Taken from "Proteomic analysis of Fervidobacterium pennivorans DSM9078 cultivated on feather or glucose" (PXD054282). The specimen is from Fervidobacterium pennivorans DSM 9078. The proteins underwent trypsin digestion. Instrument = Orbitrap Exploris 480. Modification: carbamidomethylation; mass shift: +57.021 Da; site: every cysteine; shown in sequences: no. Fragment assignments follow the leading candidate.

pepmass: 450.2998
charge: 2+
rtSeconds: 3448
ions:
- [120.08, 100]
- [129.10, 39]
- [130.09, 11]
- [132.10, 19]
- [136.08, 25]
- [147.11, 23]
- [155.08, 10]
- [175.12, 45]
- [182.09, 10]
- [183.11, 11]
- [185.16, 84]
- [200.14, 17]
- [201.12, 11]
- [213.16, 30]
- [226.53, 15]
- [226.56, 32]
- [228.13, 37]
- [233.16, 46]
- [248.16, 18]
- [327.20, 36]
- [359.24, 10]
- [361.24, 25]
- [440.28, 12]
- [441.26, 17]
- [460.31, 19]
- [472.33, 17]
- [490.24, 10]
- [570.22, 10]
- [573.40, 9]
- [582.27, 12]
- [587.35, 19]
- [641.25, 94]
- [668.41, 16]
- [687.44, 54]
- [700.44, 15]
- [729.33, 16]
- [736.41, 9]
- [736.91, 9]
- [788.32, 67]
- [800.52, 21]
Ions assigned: {"y1 +K": 147.11, "y2 +T": 248.16, "y3 +L": 361.24, "y4 +V": 460.31, "y5 +I": 573.40, "y6 +N": 687.44, "y7 +L": 800.52, "b2 +VL": 213.16, "b3 +N": 327.20, "y1-H2O": 129.10, "y1-NH3": 130.09, "a2": 185.16}
Suggested sequence: VLNIVLTK [almost certain]
Formula: C42H78N10O11
Theoretical neutral mass: 898.5852 Da
Share of listed intensity explained: 34%
Backbone bonds with an ion: 7 of 7
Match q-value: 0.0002
Species: Fervidobacterium pennivorans
Observed mass: 898.585 Da
Stretches of unproven order: none